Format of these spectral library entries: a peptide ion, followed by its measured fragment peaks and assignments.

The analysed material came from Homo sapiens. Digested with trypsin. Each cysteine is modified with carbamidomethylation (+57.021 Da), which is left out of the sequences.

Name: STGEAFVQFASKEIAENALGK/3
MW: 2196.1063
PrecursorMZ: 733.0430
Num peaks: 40
159.0768 31 TG internal
161.0920 93 a2
171.0762 35 b2-H2O
177.1026 21
187.0712 47 GE internal
189.0869 100 b2
201.0869 19 EA internal
204.1347 64 y2
210.0248 37
216.1350 12 SK internal
219.1127 13 AF internal
219.1490 15
228.0979 51 b3-H2O
228.1347 24 VQ internal
258.1084 47 GEA internal
302.3035 12
317.2190 30 y3
338.1812 15
357.1398 20 b4-H2O
375.1526 15 b4
375.2019 17 FVQ internal
502.2983 21 y5
631.3391 23 y6
702.3779 54 y7
744.8907 14 y14-NH3++
802.9373 22 y15++
815.4561 29 y8
816.4695 14
876.4700 22 y16++
911.9870 32 y17++
944.5029 35 y9
1005.0175 44 y19++
1072.5867 13 y10
1088.4448 14
1159.6305 36 y11
1230.6648 32 y12
1377.7297 28 y13
1378.7162 18
1505.7872 12 y14
1506.7841 15 y14 isotope
Confidence: 0.99

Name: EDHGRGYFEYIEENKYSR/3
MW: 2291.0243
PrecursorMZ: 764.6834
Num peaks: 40
175.0713 23
175.1191 20 y1
178.0533 19
193.0826 16
210.0246 44
226.1181 28
241.0813 15
244.0937 13 EN internal
262.1508 22 y2
389.6988 13 y6-H2O++
404.1996 12
425.2144 38 y3
454.2194 13 y7-H2O++
481.7086 13 b8++
537.2217 30 b9-H2O++
546.2305 48 b9++
553.3072 16 y4
627.7626 44 b10++
667.3505 31 y5
683.3254 29 y16+++
739.3384 13
739.8304 13
758.6724 19 precursor-H2O+++
783.8466 13
792.3592 22
792.8488 14
796.3932 55 y6
797.3854 26
883.9265 12
897.4186 41
907.4167 18 y7-H2O
908.4121 18 y7-NH3
925.4365 100 y7
927.4297 12
1010.4391 15
1038.5175 45 y8
1091.4517 28 b9
1201.5712 15 y9
1254.4984 29
1477.6573 12
Confidence: 0.99

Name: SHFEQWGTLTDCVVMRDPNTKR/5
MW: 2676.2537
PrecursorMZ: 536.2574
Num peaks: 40
187.1442 10 TL-CO internal
208.0716 3
215.1387 6 TL internal
216.1649 5
223.0638 4
225.0981 21 b2
226.1550 5
239.0945 7
243.1337 3
281.0510 9
297.0822 3
299.0614 100
308.1819 26 y5++
359.0284 11
372.1662 8 b3
404.2631 3 y3
415.0364 28
501.2063 8 b4
502.2399 4
503.1073 21
509.2668 9 y8++
518.2264 5
520.7496 5
558.8007 19 y9++
601.3065 3
608.3345 8 y10++
615.3578 18 y5
615.6422 5
629.2673 14 b5
629.8911 3
630.0362 3
630.2618 4
653.3449 5
688.3506 14 y11++
745.8639 12 y12++
761.3410 4
796.3874 21 y13++
852.9304 4 y14++
876.3689 5
977.4173 9
Confidence: 0.99

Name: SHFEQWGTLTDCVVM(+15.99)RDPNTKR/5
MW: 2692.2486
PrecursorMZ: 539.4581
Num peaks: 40
187.1441 32
210.0249 81
215.1390 20
216.1385 75
225.0981 63 b2
226.1551 17
239.1109 15
263.1655 16
299.0601 45
300.0615 63
301.0594 89
308.1821 100 y5++
372.1669 26 b3
404.2596 13 y3
417.0334 23
418.0361 30
468.2937 25
501.2067 23 b4
506.1064 36
518.2350 21
520.7500 16
536.5919 18 y13+++
542.1407 20
558.7934 21
566.7997 33 y9++
615.3613 43 y5
616.3362 22 y10++
621.3069 16
629.2682 51 b5
633.3051 14
664.3486 15 y11-CH4SO++
682.3865 14
696.3441 25 y11++
721.8604 22 y12-CH4SO++
753.8613 35 y12++
772.3813 24 y13-CH4SO++
796.3773 15
804.3857 44 y13++
804.8764 20
966.5284 14
Confidence: 0.99